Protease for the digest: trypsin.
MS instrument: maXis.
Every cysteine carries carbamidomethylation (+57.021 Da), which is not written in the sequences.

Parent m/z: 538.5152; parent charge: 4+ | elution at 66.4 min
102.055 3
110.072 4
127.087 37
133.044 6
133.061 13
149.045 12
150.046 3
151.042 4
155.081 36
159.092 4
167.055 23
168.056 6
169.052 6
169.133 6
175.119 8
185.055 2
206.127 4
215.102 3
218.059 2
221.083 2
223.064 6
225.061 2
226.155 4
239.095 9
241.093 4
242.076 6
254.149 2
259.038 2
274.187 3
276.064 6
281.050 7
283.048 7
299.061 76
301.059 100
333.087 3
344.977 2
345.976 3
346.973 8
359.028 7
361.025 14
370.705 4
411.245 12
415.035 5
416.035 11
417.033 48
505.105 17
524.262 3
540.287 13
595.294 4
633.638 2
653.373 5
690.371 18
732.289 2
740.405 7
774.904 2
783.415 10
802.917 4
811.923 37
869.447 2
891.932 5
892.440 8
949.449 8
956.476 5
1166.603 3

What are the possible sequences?
GPVDCGWGRPISESLEHVR [99%]

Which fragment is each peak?
y1 +R = 175.119, y2 +V = 274.187, y3 +H = 411.245, y3(2+) = 206.127, y4 +E = 540.287, y5 +L = 653.373, y6 +S = 740.405, y6(2+) = 370.705, y7 +E = 869.447, y8 +S = 956.476, y10 +PI = 1166.603, y12(2+) +GR = 690.371, y13(2+) +W = 783.415, y14(2+) +G = 811.923, y15(2+) +C = 891.932, y16(2+) +D = 949.449, y18(4+) +PV = 524.262, b2 +GP = 155.081, b3 +V = 254.149, y13-17(2+) = 774.904, y14-18(2+) = 802.917, a2 = 127.087, a3 = 226.155, internal DCG = 333.087, E immonium = 102.055, H immonium = 110.072, C(cam) immonium = 133.044, W immonium = 159.092, y15(2+) isotope = 892.440